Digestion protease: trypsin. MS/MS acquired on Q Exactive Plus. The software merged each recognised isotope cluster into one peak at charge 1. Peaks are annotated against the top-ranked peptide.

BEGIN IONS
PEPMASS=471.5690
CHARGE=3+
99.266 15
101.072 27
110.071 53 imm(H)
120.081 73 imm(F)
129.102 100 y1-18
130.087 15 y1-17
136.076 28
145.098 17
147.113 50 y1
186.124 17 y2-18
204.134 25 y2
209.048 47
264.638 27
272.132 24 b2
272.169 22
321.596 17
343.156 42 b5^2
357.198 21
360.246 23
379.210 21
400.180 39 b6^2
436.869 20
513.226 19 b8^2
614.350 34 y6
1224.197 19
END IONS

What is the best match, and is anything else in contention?
RDFHENPELAGK
Confidence: 0.99

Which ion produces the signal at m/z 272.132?
The peak at m/z 272.132 is the ion b2, which here means the first 2 residues (RD), charge 1+.

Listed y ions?
y1, y2 and y6.